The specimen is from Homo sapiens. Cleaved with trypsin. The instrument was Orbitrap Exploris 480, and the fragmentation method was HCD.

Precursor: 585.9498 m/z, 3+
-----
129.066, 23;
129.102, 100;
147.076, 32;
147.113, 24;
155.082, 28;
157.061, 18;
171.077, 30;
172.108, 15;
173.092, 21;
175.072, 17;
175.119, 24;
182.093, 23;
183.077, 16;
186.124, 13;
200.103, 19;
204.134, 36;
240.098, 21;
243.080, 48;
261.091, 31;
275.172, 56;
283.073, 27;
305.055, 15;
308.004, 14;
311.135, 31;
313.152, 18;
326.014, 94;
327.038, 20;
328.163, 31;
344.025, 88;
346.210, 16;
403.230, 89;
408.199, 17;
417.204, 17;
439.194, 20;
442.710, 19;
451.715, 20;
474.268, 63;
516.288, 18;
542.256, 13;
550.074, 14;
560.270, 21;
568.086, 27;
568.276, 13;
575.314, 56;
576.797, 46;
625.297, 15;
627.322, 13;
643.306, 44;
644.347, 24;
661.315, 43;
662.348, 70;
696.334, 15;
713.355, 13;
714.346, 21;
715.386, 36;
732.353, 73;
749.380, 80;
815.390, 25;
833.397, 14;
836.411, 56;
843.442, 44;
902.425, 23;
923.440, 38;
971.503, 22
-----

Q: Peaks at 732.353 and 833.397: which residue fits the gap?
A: Subtraction gives 101.044, which matches the residue mass of threonine (T) (101.048).

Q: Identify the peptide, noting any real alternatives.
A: KEGTGSTATSSSSTAGAAGK (99%)

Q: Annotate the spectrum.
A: 147.113 is y1, 204.134 is y2, 275.172 is y3, 346.210 is y4, 403.230 is y5, 474.268 is y6, 575.314 is y7, 662.348 is y8, 749.380 is y9, 836.411 is y10, 923.440 is y11, 560.270 is b6, 661.315 is b7, 732.353 is b8, 833.397 is b9, 417.204 is b9++, 129.102 is y1-H2O, 186.124 is y2-H2O, 542.256 is b6-H2O, 643.306 is b7-H2O, 714.346 is b8-H2O, 815.390 is b9-H2O, 408.199 is b9-H2O++, 902.425 is b10-H2O, 451.715 is b10-H2O++, 129.066 is int AG, 147.076 is int SS-CO, 155.082 is int TA-H2O, 157.061 is int SS-H2O, 173.092 is int TA, 175.072 is int SS, 200.103 is int AGA

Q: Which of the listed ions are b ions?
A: b6, b7, b8 and b9.